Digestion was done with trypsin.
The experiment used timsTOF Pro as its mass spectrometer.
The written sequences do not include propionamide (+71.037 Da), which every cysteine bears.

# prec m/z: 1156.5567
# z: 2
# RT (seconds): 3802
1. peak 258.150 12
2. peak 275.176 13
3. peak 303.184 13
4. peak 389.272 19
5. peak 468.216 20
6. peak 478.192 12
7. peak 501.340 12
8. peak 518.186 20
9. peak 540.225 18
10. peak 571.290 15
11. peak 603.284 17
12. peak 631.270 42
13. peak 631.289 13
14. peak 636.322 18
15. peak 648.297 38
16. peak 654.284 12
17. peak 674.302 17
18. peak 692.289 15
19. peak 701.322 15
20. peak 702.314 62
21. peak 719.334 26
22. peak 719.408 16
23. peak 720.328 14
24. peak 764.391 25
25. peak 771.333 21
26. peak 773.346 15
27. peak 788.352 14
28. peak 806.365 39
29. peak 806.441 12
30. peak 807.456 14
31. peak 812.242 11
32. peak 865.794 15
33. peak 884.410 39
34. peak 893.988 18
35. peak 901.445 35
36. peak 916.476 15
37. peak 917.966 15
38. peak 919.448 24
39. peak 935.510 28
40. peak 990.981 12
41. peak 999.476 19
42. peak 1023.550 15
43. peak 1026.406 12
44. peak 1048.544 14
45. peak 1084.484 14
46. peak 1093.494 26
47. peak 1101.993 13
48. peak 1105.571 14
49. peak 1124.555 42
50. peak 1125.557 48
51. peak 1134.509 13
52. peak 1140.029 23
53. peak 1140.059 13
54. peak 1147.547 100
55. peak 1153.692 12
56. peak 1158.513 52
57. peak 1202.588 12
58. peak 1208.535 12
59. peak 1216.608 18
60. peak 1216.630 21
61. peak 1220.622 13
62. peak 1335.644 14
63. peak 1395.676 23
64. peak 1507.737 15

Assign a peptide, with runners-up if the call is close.
QGEYGLASICNGGGGASAM(ox)LIQK
Confidence: 99%
Also possible: -

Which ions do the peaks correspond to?
478.192 b4
501.340 y4
518.186 b5-NH3
631.270 b6-NH3
648.297 b6
701.322 b7-H2O
702.314 b7-NH3
719.334 b7
719.408 y6
788.352 b8-H2O
806.365 b8
806.441 y7
901.445 b9-H2O
917.966 y19^2+
919.448 b9
990.981 y20-NH3^2+
1048.544 y11
1093.494 b10
1105.571 y12
1124.555 prec-CH4SO^2+
1147.547 prec-H2O^2+
1202.588 y13-NH3

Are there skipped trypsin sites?
No, none.